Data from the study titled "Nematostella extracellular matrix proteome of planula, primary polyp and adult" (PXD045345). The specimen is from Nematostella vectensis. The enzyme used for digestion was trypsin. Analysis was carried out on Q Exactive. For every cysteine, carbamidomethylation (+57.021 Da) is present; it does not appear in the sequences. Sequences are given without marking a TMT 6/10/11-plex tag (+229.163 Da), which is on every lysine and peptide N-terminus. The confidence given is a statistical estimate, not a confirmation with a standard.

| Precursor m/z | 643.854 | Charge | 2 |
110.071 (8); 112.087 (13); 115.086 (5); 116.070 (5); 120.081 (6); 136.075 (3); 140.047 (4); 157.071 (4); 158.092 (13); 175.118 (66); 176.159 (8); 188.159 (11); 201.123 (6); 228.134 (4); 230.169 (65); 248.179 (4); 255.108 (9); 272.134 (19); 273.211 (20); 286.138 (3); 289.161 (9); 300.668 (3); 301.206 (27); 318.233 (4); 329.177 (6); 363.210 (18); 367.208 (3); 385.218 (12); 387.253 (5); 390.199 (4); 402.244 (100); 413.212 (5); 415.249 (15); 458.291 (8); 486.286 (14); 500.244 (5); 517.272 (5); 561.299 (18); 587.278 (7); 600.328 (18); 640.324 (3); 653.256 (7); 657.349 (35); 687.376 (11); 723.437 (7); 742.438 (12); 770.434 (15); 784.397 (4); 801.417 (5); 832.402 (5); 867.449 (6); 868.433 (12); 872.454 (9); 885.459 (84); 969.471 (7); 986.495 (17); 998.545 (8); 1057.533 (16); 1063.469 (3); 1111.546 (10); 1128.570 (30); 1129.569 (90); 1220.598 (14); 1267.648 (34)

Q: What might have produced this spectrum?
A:
1) ANANGIDLNR (99%)

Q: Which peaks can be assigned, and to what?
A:
175.118,y1
289.161,y2
402.244,y3
517.272,y4
687.376,y6
801.417,y7
872.454,y8
986.495,y9
301.206,b1
415.249,b2
486.286,b3
600.328,b4
657.349,b5
770.434,b6
885.459,b7
998.545,b8
158.092,y1-NH3
272.134,y2-NH3
385.218,y3-NH3
500.244,y4-NH3
784.397,y7-NH3
969.471,y9-NH3
640.324,b5-NH3
867.449,b7-H2O
868.433,b7-NH3
273.211,a1
387.253,a2
458.291,a3
742.438,a6
228.134,int(LN)
286.138,int(GID)
112.087,R-NH3 immonium
230.169,intact tag

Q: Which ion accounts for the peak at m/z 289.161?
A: m/z 289.161 is identified as y2, representing the last 2 residues (NR), charge 1+.